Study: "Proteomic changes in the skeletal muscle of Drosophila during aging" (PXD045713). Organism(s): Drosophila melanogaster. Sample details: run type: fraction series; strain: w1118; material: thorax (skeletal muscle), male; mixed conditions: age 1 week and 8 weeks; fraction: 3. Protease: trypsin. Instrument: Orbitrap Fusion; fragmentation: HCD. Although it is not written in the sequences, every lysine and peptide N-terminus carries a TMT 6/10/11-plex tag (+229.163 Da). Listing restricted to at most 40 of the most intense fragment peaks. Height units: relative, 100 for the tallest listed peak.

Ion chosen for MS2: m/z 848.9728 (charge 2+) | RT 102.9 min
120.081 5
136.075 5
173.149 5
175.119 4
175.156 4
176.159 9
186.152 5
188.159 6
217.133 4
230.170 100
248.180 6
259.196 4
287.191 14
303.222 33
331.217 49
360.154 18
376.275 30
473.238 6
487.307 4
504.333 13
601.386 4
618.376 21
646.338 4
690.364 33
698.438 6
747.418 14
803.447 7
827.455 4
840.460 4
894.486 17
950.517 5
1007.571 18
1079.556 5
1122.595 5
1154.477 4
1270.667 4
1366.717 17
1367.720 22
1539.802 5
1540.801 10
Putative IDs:
#1 TPFDLFENQK (confidence 90%)
Calculated mass: 1695.9238 Da
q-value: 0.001
Protein: Heat shock protein 83 (Hsp83, P02828)
Residues: 332-341
Order not shown by the fragments: P2-F3
Annotation:
120.081 5 immonium F
136.075 5 n/a
173.149 5 n/a
175.119 4 n/a
175.156 4 n/a
176.159 9 n/a
186.152 5 n/a
188.159 6 n/a
217.133 4 n/a
230.170 100 intact tag
248.180 6 n/a
259.196 4 n/a
287.191 14 n/a
303.222 33 a1
331.217 49 b1
360.154 18 PFD internal
376.275 30 y1
473.238 6 PFDL internal
487.307 4 y2-NH3
504.333 13 y2
601.386 4 n/a
618.376 21 y3
646.338 4 n/a
690.364 33 b4
698.438 6 n/a
747.418 14 y4
803.447 7 b5
827.455 4 n/a
840.460 4 precursor-NH3++
894.486 17 y5
950.517 5 b6
1007.571 18 y6
1079.556 5 b7
1122.595 5 y7
1154.477 4 n/a
1270.667 4 n/a
1366.717 17 y9
1367.720 22 y9 isotope
1539.802 5 n/a
1540.801 10 n/a